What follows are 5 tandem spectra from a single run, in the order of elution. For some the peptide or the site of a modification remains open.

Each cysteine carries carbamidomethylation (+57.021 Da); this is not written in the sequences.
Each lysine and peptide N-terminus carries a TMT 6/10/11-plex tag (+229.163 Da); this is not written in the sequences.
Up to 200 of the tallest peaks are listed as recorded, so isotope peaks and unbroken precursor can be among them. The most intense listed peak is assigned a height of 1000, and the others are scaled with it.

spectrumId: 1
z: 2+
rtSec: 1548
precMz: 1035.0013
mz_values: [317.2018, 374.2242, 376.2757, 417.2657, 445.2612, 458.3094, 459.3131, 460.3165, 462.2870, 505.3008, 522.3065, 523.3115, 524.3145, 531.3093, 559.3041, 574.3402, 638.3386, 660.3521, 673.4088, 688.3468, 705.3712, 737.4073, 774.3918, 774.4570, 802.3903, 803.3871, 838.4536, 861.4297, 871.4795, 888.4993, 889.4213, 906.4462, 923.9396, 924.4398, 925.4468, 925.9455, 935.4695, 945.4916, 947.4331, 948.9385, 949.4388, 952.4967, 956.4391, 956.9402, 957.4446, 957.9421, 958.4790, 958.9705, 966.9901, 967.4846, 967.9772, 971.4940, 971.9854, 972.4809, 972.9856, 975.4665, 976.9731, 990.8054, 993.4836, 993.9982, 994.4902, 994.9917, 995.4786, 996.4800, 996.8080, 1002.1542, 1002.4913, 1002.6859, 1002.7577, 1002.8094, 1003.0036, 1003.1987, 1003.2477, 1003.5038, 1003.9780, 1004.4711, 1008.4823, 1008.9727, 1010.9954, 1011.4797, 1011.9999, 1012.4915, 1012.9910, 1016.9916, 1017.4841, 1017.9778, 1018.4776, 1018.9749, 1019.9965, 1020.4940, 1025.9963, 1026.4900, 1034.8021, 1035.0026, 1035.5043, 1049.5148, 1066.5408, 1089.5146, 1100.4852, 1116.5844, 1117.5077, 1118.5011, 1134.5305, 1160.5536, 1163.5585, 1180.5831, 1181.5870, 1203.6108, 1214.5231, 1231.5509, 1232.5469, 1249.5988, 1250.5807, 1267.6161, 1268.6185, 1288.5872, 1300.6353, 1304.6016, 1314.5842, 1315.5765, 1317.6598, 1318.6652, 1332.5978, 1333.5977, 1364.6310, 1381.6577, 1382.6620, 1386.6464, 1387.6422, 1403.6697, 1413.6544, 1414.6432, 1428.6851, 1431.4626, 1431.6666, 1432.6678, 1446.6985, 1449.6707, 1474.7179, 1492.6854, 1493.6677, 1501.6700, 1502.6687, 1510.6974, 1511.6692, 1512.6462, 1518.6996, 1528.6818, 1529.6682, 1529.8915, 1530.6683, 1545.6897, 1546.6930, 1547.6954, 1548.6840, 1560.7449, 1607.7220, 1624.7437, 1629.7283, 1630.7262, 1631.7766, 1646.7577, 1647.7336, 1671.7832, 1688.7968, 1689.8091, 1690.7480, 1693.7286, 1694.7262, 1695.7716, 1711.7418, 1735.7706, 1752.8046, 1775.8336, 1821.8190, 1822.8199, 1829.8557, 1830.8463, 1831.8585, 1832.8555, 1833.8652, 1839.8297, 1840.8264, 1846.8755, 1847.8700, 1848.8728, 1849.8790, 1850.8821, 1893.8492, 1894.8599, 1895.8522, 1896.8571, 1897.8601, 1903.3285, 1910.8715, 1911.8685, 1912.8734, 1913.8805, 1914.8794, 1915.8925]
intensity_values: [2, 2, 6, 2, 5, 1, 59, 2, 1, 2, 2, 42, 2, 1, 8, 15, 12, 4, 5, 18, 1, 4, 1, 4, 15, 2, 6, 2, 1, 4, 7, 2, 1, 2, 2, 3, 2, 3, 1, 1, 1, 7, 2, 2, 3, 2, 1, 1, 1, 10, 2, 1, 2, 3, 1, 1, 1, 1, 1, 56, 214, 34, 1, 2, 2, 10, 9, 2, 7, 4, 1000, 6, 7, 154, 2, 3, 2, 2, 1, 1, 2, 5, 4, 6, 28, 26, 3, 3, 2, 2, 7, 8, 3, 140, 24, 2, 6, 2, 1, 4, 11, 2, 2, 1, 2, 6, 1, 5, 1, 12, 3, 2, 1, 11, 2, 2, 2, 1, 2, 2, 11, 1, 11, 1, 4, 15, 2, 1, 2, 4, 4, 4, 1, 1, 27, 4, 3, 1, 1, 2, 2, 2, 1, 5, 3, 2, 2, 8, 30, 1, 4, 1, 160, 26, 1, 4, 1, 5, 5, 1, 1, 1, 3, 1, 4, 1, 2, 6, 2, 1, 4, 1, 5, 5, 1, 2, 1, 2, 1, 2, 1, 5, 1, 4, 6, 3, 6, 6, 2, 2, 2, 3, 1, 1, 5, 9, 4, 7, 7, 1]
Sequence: SGANENSNNNTVDM(ox)K 0.99
Fragment annotation: 376.28 is y_1 | 523.31 is y_2 | 638.34 is y_3 | 737.41 is y_4 | 838.45 is y_5 | 952.50 is y_6 | 1066.54 is y_7 | 1180.58 is y_8 | 1267.62 is y_9 | 1381.66 is y_10 | 1510.70 is y_11 | 1624.74 is y_12 | 1695.77 is y_13 | 1752.80 is y_14 | 317.20 is b_1 | 374.22 is b_2 | 445.26 is b_3 | 559.30 is b_4 | 688.35 is b_5 | 802.39 is b_6 | 889.42 is b_7 | 1117.51 is b_9 | 1231.55 is b_10 | 1332.60 is b_11 | 1431.67 is b_12 | 1546.69 is b_13 | 1693.73 is b_14 | 459.31 is y_2-64 | 505.30 is y_2-18 | 574.34 is y_3-64 | 673.41 is y_4-64 | 774.46 is y_5-64 | 888.50 is y_6-64 | 935.47 is y_6-17 | 1049.51 is y_7-17 | 1116.58 is y_8-64 | 1163.56 is y_8-17 | 1203.61 is y_9-64 | 1249.60 is y_9-18 | 1250.58 is y_9-17 | 1317.66 is y_10-64 | 1364.63 is y_10-17 | 1446.70 is y_11-64 | 1492.69 is y_11-18 | 1493.67 is y_11-17 | 1560.74 is y_12-64 | 1607.72 is y_12-17 | 1631.78 is y_13-64 | 1688.80 is y_14-64 | 1735.77 is y_14-17 | 1100.49 is b_9-17 | 1214.52 is b_10-17 | 1314.58 is b_11-18 | 1413.65 is b_12-18 | 1414.64 is b_12-17 | 1528.68 is b_13-18 | 1529.67 is b_13-17 | 1629.73 is b_14-64 | 417.27 is a_3 | 531.31 is a_4 | 660.35 is a_5 | 774.39 is a_6 | 861.43 is a_7 | 1089.51 is a_9 | 1304.60 is a_11 | 1403.67 is a_12 | 1518.70 is a_13 | 1003.00 is parent-64^2 | 1026.00 is parent-18^2 | 1035.00 is parent^2 | 460.32 is y_2-64 iso1 | 524.31 is y_2 iso1 | 803.39 is b_6 iso1 | 1003.50 is parent-64^2 iso1 | 1026.49 is parent-18^2 iso1 | 1035.50 is parent^2 iso1 | 1118.50 is b_9 iso1 | 1181.59 is y_8 iso1 | 1232.55 is b_10 iso1 | 1268.62 is y_9 iso1 | 1315.58 is b_11-18 iso1 | 1318.67 is y_10-64 iso1 | 1333.60 is b_11 iso1 | 1382.66 is y_10 iso1 | 1432.67 is b_12 iso1 | 1530.67 is b_13-17 iso1 | 1547.70 is b_13 iso1 | 1630.73 is b_14-64 iso1 | 1689.81 is y_14-64 iso1 | 1694.73 is b_14 iso1

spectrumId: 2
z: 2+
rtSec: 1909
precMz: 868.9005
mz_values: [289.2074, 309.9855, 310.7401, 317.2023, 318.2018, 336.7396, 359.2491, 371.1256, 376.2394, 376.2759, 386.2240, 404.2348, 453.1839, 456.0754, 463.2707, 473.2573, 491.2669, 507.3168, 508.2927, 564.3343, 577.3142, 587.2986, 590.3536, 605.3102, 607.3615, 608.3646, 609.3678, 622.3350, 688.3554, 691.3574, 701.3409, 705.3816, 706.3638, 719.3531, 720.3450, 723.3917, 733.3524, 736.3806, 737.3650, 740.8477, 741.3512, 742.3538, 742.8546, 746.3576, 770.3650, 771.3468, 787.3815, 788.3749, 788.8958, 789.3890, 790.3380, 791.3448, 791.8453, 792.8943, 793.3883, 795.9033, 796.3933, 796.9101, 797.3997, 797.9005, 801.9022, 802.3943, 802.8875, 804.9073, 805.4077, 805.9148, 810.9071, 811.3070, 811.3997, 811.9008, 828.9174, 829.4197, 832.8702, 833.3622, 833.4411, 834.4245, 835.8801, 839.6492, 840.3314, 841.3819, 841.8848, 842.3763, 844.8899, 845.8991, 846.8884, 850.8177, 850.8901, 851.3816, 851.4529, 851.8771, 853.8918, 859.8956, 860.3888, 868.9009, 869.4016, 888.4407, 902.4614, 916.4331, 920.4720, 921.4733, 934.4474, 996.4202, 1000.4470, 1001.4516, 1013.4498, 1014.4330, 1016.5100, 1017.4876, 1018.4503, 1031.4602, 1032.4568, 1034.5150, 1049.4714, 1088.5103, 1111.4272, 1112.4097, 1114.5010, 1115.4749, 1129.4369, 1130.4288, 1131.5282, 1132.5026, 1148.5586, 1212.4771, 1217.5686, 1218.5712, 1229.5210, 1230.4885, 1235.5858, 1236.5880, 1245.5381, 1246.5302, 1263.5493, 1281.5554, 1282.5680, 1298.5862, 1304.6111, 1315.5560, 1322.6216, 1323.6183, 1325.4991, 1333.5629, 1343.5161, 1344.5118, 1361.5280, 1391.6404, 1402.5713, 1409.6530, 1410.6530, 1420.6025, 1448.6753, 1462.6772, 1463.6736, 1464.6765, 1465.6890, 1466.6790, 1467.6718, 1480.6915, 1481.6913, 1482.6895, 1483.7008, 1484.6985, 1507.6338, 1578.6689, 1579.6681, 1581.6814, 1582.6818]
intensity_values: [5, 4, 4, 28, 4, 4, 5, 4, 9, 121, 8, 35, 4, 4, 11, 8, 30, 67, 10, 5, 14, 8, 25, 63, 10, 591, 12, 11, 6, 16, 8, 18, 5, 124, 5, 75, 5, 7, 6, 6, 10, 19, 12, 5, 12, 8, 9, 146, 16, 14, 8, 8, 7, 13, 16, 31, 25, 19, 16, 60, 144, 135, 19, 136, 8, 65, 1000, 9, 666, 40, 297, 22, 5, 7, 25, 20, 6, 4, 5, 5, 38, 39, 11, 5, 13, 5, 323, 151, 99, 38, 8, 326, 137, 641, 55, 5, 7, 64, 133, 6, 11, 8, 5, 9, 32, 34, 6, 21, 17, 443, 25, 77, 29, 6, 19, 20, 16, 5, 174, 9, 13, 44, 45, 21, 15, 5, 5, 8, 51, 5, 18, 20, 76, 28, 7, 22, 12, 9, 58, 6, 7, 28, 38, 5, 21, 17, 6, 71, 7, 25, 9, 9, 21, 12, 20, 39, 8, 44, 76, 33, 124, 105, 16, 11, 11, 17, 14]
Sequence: SSSNNS(ph)QDTMK 0.99
Fragment annotation: 376.28 is y_1 | 507.32 is y_2 | 608.36 is y_3 | 723.39 is y_4 | 851.45 is y_5 | 1018.45 is y_6 | 1132.50 is y_7 | 1246.53 is y_8 | 1333.56 is y_9 | 1420.60 is y_10 | 317.20 is b_1 | 404.23 is b_2 | 491.27 is b_3 | 605.31 is b_4 | 719.35 is b_5 | 1129.44 is b_8 | 1230.49 is b_9 | 1361.53 is b_10 | 359.25 is y_1-17 | 590.35 is y_3-18 | 705.38 is y_4-18 | 706.36 is y_4-17 | 833.44 is y_5-18 | 834.42 is y_5-17 | 920.47 is y_6-98 | 1000.45 is y_6-18 | 1034.52 is y_7-98 | 1115.47 is y_7-17 | 1148.56 is y_8-98 | 1235.59 is y_9-98 | 1315.56 is y_9-18 | 1322.62 is y_10-98 | 386.22 is b_2-18 | 473.26 is b_3-18 | 587.30 is b_4-18 | 701.34 is b_5-18 | 788.37 is b_6-98 | 916.43 is b_7-98 | 1031.46 is b_8-98 | 1111.43 is b_8-18 | 1112.41 is b_8-17 | 1212.48 is b_9-18 | 1263.55 is b_10-98 | 1343.52 is b_10-18 | 289.21 is a_1 | 376.24 is a_2 | 463.27 is a_3 | 577.31 is a_4 | 691.36 is a_5 | 859.90 is parent-18^2 | 868.90 is parent^2 | 609.37 is y_3 iso1 | 869.40 is parent^2 iso1 | 921.47 is y_6-98 iso1 | 1032.46 is b_8-98 iso1 | 1236.59 is y_9-98 iso1 | 1323.62 is y_10-98 iso1 | 1344.51 is b_10-18 iso1

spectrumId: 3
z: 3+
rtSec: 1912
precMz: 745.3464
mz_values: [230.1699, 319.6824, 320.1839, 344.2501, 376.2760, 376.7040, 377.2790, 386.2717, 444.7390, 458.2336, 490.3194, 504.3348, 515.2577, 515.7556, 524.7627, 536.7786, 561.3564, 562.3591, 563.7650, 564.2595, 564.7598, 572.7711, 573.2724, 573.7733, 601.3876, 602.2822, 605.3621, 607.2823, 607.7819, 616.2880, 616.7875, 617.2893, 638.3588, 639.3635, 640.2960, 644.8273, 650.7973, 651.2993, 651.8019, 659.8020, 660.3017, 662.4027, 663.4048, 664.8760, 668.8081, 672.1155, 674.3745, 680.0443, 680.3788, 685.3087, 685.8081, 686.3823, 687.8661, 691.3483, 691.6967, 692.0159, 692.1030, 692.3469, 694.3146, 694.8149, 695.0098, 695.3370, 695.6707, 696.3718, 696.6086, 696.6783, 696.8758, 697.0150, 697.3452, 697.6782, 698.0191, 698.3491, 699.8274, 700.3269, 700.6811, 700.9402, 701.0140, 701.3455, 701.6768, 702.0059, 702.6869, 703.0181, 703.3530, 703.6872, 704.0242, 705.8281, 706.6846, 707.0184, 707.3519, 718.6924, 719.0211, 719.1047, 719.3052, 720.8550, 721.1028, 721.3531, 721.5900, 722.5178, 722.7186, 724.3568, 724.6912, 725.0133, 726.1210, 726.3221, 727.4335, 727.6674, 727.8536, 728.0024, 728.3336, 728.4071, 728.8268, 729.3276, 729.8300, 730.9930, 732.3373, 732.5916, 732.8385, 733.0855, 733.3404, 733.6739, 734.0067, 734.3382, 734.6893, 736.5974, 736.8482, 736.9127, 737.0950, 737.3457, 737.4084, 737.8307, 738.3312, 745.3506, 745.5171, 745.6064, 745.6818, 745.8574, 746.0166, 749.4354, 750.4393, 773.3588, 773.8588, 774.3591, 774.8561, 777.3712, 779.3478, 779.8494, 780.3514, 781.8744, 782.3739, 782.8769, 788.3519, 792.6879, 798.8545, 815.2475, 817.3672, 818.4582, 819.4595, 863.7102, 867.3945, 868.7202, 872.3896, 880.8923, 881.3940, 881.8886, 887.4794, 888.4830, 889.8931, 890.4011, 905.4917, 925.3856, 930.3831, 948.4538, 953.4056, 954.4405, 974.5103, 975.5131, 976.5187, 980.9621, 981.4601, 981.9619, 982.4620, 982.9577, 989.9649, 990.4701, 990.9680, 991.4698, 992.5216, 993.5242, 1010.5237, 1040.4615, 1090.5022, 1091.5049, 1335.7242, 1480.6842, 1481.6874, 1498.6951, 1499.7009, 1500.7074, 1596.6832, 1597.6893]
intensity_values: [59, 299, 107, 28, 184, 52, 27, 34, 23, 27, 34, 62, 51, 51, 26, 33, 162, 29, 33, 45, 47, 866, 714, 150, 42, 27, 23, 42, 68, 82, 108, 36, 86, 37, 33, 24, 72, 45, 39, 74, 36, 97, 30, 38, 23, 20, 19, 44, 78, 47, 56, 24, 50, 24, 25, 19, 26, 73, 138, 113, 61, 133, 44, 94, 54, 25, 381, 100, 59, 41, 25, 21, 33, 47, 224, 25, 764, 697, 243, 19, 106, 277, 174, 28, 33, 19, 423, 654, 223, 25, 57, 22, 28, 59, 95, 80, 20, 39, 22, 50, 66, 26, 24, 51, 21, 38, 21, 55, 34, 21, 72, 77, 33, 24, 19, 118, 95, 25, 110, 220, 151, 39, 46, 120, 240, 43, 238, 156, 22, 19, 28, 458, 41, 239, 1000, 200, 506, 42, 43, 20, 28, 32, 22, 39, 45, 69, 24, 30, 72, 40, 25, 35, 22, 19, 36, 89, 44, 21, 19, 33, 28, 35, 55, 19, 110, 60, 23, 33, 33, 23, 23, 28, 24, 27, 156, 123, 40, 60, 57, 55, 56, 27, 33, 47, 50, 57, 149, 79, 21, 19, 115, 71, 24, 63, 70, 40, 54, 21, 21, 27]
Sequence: RHDNYNDSSS(ph)STGQK 0.70; or RHDNYNDSS(ph)SSTGQK 0.20; or RHDNYNDS(ph)SSSTGQK 0.05
The doubt is over which residue is modified.
Fragment annotation for the leading candidate: 376.28 is y_1 | 504.33 is y_2 | 561.36 is y_3 | 662.40 is y_4 | 749.44 is y_5 | 1090.50 is y_8 | 1596.68 is y_12 | 386.27 is b_1 | 638.36 is b_3 | 319.68 is b_3^2 | 376.70 is b_4^2 | 458.23 is b_5^2 | 515.26 is b_6^2 | 572.77 is b_7^2 | 616.29 is b_8^2 | 659.80 is b_9^2 | 818.46 is y_6-98 | 905.49 is y_7-98 | 992.52 is y_8-98 | 1498.70 is y_12-98 | 563.77 is b_7-18^2 | 564.26 is b_7-17^2 | 607.28 is b_8-18^2 | 650.80 is b_9-18^2 | 694.31 is b_10-98^2 | 737.83 is b_11-98^2 | 788.35 is b_12-98^2 | 880.89 is b_14-98^2 | 745.35 is parent^3 | 230.17 is cleaved tag | 320.18 is b_3^2 iso1 | 377.28 is y_1 iso1 | 515.76 is b_6^2 iso1 | 562.36 is y_3 iso1 | 564.76 is b_7-17^2 iso1 | 573.27 is b_7^2 iso1 | 573.77 is b_7^2 iso2 | 616.79 is b_8^2 iso1 | 617.29 is b_8^2 iso2 | 639.36 is b_3 iso1 | 651.30 is b_9-18^2 iso1 | 651.80 is b_9-18^2 iso2 | 660.30 is b_9^2 iso1 | 663.40 is y_4 iso1 | 694.81 is b_10-98^2 iso1 | 738.33 is b_11-98^2 iso1 | 745.68 is parent^3 iso1 | 746.02 is parent^3 iso2 | 819.46 is y_6-98 iso1 | 881.39 is b_14-98^2 iso1 | 881.89 is b_14-98^2 iso2 | 993.52 is y_8-98 iso1 | 1091.50 is y_8 iso1 | 1499.70 is y_12-98 iso1 | 1500.71 is y_12-98 iso2 | 1597.69 is y_12 iso1

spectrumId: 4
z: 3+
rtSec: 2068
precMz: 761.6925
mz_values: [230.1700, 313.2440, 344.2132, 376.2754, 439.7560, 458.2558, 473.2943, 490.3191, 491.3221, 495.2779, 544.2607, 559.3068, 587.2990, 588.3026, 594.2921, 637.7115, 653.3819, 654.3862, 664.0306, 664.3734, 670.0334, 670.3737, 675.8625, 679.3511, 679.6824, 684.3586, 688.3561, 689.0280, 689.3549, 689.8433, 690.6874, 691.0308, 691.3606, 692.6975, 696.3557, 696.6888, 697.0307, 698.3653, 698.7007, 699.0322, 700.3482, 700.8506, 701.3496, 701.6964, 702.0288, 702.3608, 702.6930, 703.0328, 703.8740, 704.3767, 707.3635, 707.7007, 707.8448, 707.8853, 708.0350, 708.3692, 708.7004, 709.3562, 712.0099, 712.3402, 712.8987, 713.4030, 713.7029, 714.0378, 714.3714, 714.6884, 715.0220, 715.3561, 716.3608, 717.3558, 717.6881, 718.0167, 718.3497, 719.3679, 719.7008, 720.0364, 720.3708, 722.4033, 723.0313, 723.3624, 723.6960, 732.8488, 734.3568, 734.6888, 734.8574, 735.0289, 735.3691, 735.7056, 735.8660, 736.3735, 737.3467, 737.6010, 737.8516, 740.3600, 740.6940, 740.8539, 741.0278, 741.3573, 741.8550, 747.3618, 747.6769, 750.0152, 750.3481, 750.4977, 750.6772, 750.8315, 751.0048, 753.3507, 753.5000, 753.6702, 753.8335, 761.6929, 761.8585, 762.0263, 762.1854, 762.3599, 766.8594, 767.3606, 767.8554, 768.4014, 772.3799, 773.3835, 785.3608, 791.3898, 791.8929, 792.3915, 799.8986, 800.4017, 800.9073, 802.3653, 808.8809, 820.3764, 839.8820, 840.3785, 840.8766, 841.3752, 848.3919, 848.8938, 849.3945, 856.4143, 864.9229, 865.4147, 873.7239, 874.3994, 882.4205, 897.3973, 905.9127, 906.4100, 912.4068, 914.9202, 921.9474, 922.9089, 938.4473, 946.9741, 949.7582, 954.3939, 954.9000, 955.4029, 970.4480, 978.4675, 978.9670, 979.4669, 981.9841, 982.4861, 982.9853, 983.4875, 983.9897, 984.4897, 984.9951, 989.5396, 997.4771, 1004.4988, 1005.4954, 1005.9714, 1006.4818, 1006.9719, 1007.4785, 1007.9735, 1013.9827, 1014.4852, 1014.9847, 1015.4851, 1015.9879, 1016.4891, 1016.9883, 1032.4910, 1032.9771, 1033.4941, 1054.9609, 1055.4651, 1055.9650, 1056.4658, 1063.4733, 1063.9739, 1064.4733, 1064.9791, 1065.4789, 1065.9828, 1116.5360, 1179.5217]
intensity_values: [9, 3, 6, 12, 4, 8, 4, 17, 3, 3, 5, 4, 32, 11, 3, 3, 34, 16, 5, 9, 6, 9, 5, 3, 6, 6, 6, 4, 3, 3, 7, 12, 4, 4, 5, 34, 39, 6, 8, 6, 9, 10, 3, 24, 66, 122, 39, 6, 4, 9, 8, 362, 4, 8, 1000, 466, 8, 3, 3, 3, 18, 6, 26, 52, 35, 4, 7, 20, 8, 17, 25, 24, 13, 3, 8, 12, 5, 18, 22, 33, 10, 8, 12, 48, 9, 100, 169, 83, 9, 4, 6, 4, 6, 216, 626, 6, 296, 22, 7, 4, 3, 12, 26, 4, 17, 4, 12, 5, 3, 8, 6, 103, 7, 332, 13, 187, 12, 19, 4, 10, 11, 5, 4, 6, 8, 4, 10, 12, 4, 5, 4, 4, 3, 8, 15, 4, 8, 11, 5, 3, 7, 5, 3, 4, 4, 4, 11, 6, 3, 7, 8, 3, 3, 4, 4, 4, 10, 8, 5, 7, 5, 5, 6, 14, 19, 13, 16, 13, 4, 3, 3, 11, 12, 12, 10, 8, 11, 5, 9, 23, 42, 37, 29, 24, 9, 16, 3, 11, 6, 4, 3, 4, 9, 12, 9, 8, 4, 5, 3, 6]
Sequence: NNEQGPYM(ox)QRS(ph)YNK 0.90
Fragment annotation: 376.28 is y_1 | 490.32 is y_2 | 653.38 is y_3 | 820.38 is y_4 | 848.89 is y_11^2 | 344.21 is b_1 | 458.26 is b_2 | 587.30 is b_3 | 715.36 is b_4 | 772.38 is b_5 | 1032.49 is b_7 | 1179.52 is b_8 | 954.39 is b_13^2 | 473.29 is y_2-17 | 722.40 is y_4-98 | 802.37 is y_4-18 | 439.76 is y_5-98^2 | 544.26 is y_6-17^2 | 707.36 is y_9-98^2 | 799.90 is y_11-98^2 | 839.88 is y_11-18^2 | 840.38 is y_11-17^2 | 1014.49 is b_7-18 | 766.86 is b_11-98^2 | 848.39 is b_12-98^2 | 559.31 is a_3 | 1004.50 is a_7 | 740.36 is parent-64^3 | 761.69 is parent^3 | 230.17 is cleaved tag | 491.32 is y_2 iso1 | 588.30 is b_3 iso1 | 654.39 is y_3 iso1 | 716.36 is b_4 iso1 | 767.36 is b_11-98^2 iso1 | 767.86 is b_11-98^2 iso2 | 773.38 is b_5 iso1 | 800.40 is y_11-98^2 iso1 | 800.91 is y_11-98^2 iso2 | 840.88 is y_11-17^2 iso1 | 841.38 is y_11-17^2 iso2 | 849.39 is y_11^2 iso1 | 1005.50 is a_7 iso1 | 1033.49 is b_7 iso1

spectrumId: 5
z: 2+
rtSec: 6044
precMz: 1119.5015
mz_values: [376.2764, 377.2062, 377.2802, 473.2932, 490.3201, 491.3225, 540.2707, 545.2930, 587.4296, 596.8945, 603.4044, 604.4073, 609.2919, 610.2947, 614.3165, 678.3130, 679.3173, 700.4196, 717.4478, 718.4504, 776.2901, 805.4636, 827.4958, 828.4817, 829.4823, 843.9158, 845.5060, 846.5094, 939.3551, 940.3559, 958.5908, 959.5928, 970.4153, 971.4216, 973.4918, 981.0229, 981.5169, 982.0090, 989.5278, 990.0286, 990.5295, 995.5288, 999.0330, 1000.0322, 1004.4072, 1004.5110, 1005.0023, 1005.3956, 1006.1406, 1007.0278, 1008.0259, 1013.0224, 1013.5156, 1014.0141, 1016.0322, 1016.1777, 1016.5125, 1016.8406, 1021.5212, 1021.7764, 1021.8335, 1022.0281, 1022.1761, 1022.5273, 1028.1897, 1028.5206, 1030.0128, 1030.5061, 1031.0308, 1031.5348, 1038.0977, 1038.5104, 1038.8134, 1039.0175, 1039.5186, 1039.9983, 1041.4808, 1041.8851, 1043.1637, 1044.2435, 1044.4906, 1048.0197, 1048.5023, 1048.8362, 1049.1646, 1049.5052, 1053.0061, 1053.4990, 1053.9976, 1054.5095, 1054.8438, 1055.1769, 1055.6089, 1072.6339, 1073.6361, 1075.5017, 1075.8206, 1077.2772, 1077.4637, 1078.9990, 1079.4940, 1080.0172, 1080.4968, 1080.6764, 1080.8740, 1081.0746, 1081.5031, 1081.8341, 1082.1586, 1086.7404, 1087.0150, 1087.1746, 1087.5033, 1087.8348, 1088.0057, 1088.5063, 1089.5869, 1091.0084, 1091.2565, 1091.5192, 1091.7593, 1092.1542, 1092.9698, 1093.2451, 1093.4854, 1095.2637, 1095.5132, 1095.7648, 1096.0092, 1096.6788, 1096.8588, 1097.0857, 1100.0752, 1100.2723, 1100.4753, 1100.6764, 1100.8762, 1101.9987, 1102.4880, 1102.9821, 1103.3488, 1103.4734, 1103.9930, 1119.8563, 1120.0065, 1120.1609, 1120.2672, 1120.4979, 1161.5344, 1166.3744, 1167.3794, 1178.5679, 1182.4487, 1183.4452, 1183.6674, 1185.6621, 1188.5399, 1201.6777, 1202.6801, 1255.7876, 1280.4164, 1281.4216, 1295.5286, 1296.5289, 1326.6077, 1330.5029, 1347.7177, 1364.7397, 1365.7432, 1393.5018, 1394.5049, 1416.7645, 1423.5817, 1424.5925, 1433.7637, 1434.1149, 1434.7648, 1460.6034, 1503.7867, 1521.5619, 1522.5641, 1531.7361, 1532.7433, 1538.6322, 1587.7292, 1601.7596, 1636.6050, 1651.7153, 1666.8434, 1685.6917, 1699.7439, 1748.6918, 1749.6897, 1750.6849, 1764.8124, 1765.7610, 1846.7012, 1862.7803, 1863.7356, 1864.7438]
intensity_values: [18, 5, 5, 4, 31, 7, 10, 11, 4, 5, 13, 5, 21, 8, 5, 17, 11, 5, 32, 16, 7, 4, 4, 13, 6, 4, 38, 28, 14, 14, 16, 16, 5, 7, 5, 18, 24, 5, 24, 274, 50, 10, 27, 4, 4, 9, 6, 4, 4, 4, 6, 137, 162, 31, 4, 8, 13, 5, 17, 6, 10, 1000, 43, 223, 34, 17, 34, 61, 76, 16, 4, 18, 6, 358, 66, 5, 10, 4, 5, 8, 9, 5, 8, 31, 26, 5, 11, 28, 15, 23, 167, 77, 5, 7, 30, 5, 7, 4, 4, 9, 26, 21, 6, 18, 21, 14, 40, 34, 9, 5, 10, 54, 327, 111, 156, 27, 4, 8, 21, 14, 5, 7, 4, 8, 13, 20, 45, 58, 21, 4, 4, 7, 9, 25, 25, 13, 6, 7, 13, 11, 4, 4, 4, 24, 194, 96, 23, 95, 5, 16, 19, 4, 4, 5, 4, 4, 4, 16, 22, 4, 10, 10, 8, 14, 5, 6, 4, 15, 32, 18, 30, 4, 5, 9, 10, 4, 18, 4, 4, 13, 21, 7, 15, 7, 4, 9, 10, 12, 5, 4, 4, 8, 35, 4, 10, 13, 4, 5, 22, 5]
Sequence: M(ox)YS(ph)S(ph)YENIQNINK 0.90
Fragment annotation: 376.28 is y_1 | 490.32 is y_2 | 603.40 is y_3 | 717.45 is y_4 | 845.51 is y_5 | 958.59 is y_6 | 1072.63 is y_7 | 1201.68 is y_8 | 1364.74 is y_9 | 1531.74 is y_10 | 377.21 is b_1 | 540.27 is b_2 | 1166.37 is b_6 | 1280.42 is b_7 | 1393.50 is b_8 | 1521.56 is b_9 | 1748.69 is b_11 | 473.29 is y_2-17 | 700.42 is y_4-17 | 828.48 is y_5-17 | 1055.61 is y_7-17 | 1183.67 is y_8-18 | 1347.72 is y_9-17 | 1433.76 is y_10-98 | 609.29 is b_3-98 | 776.29 is b_4-98 | 939.36 is b_5-98 | 1182.45 is b_7-98 | 1295.53 is b_8-98 | 1423.58 is b_9-98 | 1087.50 is parent-64^2 | 377.28 is y_1 iso1 | 491.32 is y_2 iso1 | 604.41 is y_3 iso1 | 610.29 is b_3-98 iso1 | 718.45 is y_4 iso1 | 829.48 is y_5-17 iso1 | 846.51 is y_5 iso1 | 940.36 is b_5-98 iso1 | 959.59 is y_6 iso1 | 1088.01 is parent-64^2 iso1 | 1088.51 is parent-64^2 iso2 | 1167.38 is b_6 iso1 | 1183.45 is b_7-98 iso1 | 1202.68 is y_8 iso1 | 1281.42 is b_7 iso1 | 1394.50 is b_8 iso1 | 1522.56 is b_9 iso1

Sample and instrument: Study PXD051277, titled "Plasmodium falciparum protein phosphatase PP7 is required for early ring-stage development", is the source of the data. The sample analysed here came from Plasmodium falciparum 3D7. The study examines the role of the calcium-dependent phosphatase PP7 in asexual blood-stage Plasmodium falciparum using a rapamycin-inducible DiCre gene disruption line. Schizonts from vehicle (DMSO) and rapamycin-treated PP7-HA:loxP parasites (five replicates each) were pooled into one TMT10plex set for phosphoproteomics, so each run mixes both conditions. Recorded for this sample: strain: 3D7 DiCre PP7-HA:loxP; material: schizonts (saponin-lysed parasite pellet); medium: RPMI 1640 with Albumax II in human erythrocytes; extract: SMOAC phosphopeptide enrichment, basic reversed-phase fractionation; tmt channels: vehicle (DMSO) vs rapamycin-induced PP7 disruption, 5 each; fraction: fraction 4. Protease for the digest: trypsin. Mass spectrometer Orbitrap Eclipse, fragmentation CID.